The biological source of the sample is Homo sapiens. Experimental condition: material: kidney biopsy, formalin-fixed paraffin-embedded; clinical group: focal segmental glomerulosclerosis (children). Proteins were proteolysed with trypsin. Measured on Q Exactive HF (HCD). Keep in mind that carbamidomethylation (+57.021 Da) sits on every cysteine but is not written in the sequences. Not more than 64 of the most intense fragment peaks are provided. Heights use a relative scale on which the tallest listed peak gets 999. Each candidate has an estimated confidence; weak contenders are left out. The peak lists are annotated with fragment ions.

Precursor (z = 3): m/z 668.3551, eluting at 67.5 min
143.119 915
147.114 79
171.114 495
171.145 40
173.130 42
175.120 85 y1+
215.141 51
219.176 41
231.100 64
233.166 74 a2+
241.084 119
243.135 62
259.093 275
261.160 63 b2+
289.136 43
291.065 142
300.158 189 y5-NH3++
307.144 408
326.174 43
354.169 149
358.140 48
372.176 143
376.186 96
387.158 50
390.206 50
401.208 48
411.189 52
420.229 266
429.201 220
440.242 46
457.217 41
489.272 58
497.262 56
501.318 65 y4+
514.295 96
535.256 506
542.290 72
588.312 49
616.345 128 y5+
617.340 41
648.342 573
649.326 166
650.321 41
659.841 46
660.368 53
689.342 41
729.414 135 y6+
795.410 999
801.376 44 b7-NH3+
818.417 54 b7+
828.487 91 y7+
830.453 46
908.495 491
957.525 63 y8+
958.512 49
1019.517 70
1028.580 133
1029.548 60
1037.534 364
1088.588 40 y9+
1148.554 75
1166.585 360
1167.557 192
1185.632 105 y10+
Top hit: FISNEQVPMEVIDNVIR
Assignment confidence: probable
Runners-up: nothing close
Molecular formula: C88H143N23O28S; Error: +12.0 ppm; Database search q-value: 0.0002; Species: Homo sapiens; Order taken from the database: F1-I2, S3-V7, N14-I16
Probable second peptide in the scan: GIEELFLDLCK/2 at m/z 668.85, with y1+ = 147.11; b2+ = 171.11; y2+ = 307.14; y3+ = 420.23; b4+ = 429.20; y4+ = 535.26; y5+ = 648.34; y6+ = 795.41; y7+ = 908.50; y8+ = 1037.53; y9+ = 1166.59